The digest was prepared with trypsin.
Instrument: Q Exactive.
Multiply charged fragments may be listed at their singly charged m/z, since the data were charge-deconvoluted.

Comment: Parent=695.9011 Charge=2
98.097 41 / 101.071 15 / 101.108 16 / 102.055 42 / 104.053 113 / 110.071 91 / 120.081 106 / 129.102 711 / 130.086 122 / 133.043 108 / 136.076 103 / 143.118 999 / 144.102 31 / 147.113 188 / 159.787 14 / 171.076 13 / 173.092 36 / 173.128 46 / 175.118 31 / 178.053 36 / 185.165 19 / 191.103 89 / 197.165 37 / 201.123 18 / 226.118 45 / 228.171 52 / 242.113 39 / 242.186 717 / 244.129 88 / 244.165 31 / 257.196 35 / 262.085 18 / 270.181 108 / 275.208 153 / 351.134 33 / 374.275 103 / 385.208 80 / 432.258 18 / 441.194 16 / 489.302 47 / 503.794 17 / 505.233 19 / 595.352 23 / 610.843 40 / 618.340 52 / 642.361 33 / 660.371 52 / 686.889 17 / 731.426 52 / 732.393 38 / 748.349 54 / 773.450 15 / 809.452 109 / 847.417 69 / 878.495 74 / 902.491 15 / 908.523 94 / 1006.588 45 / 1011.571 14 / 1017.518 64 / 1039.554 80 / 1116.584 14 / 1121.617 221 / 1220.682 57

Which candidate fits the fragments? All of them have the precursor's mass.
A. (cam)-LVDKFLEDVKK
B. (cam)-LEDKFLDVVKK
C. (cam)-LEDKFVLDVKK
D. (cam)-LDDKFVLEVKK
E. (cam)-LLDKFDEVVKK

A, namely (cam)-LVDKFLEDVKK. Totals of matched b and y ions: 19 for A, 7 for B, 9 for C, 7 for D and 7 for E.

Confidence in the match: probable
Matched peaks: 147.113 (y1); 275.208 (y2); 374.275 (y3); 489.302 (y4); 618.340 (y5); 731.426 (y6); 878.495 (y7); 1006.588 (y8); 503.794 (y8^2+); 1121.617 (y9); 1220.682 (y10); 610.843 (y10^2+); 270.181 (b2); 385.208 (b3); 660.371 (b5); 773.450 (b6); 902.491 (b7); 1017.518 (b8); 1116.584 (b9); 129.102 (y1-H2O); 130.086 (y1-NH3); 257.196 (y2-H2O); 642.361 (b5-H2O); 143.118 (a1); 242.186 (a2); 686.889 (precursor-H2O^2+); 228.171 (int VK); 244.129 (int DK); 101.108 (immonium K); 102.055 (immonium E); 120.081 (immonium F)